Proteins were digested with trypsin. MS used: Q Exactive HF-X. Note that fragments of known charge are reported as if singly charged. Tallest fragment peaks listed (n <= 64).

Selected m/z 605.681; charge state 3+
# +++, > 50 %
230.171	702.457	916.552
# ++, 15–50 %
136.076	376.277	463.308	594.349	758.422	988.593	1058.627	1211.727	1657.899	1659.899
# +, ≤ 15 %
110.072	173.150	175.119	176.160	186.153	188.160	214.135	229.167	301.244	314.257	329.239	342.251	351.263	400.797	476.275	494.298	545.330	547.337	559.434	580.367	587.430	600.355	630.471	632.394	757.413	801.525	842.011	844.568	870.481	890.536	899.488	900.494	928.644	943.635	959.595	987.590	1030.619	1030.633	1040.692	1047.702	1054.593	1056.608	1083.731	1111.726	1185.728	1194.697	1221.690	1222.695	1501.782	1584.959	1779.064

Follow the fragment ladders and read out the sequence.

Precursor (3+) at m/z 605.681: neutral mass 1814.021 Da.

y ladder as read from the C-terminus, with water plus a proton (19.018) as the base:
y1 376.277: +357.259 = K(+229.16)
y2 463.308: +87.031 = S
y3 594.349: +131.041 = M
y4 757.413: +163.064 = Y
y6 899.488: +142.075 = maybe A + A
Beyond the last y ion, up to the whole peptide (MH+): 915.54 = an unassigned stretch

Start at 1.007 (a proton) and follow the b series from the N-terminus:
b1 587.430: +586.423 = K(+229.16) with the terminal +229.16
b2 702.457: +115.027 = D
b3 801.525: +99.068 = V
b4 916.552: +115.027 = D
b5 987.590: +71.038 = A
b6 1058.627: +71.037 = A
b7 1221.690: +163.063 = Y
Between the last b ion and the whole peptide (MH+ - H2O): 575.33 = an unassigned stretch

The peptide comes out as (+229.16)-K(+229.16)DVDAAYMSK(+229.16), calculated mass 1814.022 Da.

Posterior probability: 0.99
Ions assigned:
376.28 y1 +K(+229.16)
463.31 y2 +S
594.35 y3 +M
757.41 y4 +Y
899.49 y6 +AA
587.43 b1 +(+229.16)-K(+229.16)
702.46 b2 +D
801.53 b3 +V
916.55 b4 +D
987.59 b5 +A
494.30 b5(2+)
1058.63 b6 +A
1221.69 b7 +Y
559.43 a1
959.60 a5
1030.63 a6
136.08 imm. Y
230.17 whole tag